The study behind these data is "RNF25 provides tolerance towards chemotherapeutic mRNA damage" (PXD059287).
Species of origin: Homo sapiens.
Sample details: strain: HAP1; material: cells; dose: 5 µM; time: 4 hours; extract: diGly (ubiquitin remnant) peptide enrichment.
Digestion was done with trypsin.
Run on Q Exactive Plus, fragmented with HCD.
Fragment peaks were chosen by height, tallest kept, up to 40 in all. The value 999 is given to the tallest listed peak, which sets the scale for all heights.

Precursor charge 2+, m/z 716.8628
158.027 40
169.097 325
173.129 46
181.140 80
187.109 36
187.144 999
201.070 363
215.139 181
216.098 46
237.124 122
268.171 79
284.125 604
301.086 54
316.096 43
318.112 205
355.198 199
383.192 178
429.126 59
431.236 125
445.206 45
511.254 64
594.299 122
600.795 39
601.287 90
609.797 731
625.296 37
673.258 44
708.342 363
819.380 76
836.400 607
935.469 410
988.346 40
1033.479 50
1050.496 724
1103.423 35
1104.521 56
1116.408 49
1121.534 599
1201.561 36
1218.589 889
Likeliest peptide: TLPADVQNYYSR[Label:13C(6)]
Posterior probability: 99%
Modified residues: a heavy SILAC label on R12
Chemical formula: C57[13C]6H95N17O21
Explained intensity: 83%
Taxon: Homo sapiens
Peak assignments:
m/z 169.097: internal-PA
m/z 181.140: y1
m/z 187.144: a2
m/z 215.139: b2
m/z 268.171: y2
m/z 284.125: internal-PAD
m/z 383.192: internal-PADV
m/z 431.236: y3
m/z 511.254: internal-PADVQ
m/z 594.299: y4
m/z 600.795: y10-18^2
m/z 601.287: y10-17^2
m/z 609.797: y10^2
m/z 625.296: internal-PADVQN
m/z 708.342: y5
m/z 819.380: y6-17
m/z 836.400: y6
m/z 935.469: y7
m/z 1050.496: y8
m/z 1121.534: y9
m/z 1201.561: y10-17
m/z 1218.589: y10